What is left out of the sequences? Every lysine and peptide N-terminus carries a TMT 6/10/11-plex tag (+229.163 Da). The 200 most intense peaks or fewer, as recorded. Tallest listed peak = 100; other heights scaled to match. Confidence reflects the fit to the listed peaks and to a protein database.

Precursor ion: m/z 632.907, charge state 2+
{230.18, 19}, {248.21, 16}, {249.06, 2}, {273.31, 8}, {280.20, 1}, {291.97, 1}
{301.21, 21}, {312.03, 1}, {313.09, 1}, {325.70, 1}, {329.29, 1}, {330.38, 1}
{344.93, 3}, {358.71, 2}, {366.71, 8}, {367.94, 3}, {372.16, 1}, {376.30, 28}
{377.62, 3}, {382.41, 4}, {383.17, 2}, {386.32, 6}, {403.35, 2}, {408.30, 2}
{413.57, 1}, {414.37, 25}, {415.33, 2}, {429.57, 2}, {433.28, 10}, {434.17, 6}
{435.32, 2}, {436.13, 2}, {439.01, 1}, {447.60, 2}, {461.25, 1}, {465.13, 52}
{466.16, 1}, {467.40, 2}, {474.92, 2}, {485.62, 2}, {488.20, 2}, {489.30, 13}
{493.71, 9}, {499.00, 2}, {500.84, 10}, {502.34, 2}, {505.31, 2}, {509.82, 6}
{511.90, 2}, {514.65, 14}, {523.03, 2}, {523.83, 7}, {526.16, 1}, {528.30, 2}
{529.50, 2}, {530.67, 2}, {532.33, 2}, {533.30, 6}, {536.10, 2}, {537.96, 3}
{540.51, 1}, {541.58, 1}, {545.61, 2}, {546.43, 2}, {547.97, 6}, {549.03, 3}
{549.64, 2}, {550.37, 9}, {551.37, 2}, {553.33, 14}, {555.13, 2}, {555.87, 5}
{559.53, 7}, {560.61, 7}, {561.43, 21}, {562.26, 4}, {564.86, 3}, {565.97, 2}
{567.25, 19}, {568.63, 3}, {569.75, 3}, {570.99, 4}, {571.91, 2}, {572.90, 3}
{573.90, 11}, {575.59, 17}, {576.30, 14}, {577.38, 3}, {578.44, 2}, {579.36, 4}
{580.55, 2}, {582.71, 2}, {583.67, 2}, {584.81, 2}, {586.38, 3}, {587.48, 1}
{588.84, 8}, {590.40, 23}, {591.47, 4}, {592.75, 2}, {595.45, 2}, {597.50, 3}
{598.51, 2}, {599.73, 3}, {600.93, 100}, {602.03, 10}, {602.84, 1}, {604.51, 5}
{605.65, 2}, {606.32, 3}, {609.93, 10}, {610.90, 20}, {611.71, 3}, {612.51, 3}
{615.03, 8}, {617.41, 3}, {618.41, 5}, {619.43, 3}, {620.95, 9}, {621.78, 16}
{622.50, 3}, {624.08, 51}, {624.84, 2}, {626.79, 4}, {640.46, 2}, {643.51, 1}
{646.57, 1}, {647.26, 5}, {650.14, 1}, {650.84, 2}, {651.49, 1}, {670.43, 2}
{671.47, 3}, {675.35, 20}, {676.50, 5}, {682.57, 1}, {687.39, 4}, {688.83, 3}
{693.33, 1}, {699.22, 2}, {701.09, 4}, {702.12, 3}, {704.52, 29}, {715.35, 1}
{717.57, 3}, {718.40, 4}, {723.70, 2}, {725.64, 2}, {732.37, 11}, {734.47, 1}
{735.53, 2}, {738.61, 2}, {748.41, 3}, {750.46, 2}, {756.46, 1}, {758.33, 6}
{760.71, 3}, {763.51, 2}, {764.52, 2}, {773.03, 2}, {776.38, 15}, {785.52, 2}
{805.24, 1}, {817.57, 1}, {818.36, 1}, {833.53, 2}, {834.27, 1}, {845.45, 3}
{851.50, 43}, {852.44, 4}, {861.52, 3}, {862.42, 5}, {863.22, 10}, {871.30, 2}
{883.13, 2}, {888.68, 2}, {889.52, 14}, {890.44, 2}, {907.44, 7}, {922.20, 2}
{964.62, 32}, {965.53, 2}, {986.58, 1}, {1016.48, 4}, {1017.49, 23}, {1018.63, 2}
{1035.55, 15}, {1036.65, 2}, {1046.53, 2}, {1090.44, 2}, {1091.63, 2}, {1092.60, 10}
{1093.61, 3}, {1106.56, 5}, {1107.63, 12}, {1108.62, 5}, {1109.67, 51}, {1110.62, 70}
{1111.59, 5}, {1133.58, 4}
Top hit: ALFNTLK
ID confidence: 0.99
Mods: only the fixed ones | Molecular formula: C54[13C]8H103N11[15N]2O14 | Calculated monoisotopic mass: 1263.7957 Da | Share of listed intensity explained: 28% | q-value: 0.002 | From protein: Armadillo repeat-containing X-linked protein 1 (ARMCX1, Q9P291) | Protein positions: 110-116 | Observed mass: 1263.799 Da | Stretches of unproven order: none
Peak labels: 273.31 (a1); 301.21 (b1); 376.30 (y1); 386.32 (a2); 414.37 (b2); 415.33 (b2 iso1); 489.30 (y2); 533.30 (a3); 561.43 (b3); 562.26 (b3 iso1); 590.40 (y3); 591.47 (y3 iso1); 624.08 (parent-H2O++); 675.35 (b4); 676.50 (b4 iso1); 687.39 (y4-NH3); 704.52 (y4); 776.38 (b5); 851.50 (y5); 852.44 (y5 iso1); 889.52 (b6); 890.44 (b6 iso1); 964.62 (y6); 965.53 (y6 iso1)

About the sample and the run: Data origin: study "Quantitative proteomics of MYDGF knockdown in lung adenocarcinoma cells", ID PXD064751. The sample was obtained from Homo sapiens. Protein in TEABC, TCEP reduction, MMTS alkylation, trypsin digestion, TMT 6-plex labelling and pooling; SCX fractionation then nano reversed-phase C18 LC-MS/MS on an Orbitrap Fusion Lumos. Protease used: trypsin. Instrument: Orbitrap Fusion Lumos; fragmentation: CID. Fragment m/z values are accurate only to about 0.5.